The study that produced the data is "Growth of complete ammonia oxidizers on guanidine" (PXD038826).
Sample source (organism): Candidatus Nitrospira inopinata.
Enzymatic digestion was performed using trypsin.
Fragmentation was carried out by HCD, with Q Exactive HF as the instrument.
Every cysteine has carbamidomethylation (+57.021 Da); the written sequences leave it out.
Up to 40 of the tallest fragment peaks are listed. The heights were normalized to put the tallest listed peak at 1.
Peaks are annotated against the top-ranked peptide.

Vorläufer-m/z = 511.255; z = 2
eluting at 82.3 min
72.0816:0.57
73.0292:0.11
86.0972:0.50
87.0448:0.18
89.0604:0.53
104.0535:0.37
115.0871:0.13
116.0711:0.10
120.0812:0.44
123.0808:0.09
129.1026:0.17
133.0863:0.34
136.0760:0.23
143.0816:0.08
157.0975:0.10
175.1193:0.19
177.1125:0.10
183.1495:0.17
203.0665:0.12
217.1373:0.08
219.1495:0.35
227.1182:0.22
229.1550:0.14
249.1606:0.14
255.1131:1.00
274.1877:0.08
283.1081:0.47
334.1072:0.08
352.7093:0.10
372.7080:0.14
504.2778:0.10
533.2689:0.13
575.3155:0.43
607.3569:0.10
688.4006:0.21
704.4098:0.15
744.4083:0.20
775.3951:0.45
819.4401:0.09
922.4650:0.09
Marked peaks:
- y1 +R, 175.1193
- y4 +ESI, 504.2778
- y5 +A, 575.3155
- y6 +L, 688.4006
- y7 +M, 819.4401
- b2 +SD, 203.0665
- b3 +M, 334.1072
- imm. L/I, 86.0972
- imm. M, 104.0535
Peptide: SDMLAESIR [very strong]
Modifications: none
Formula: C41H72N12O16S
Backbone bonds with an ion: 5 of 8
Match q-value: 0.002
Source protein: YCII-related domain-containing protein (NITINOP_1531, A0A0S4KTL1)
Protein positions: 23-31
Neutral mass: 1020.495 Da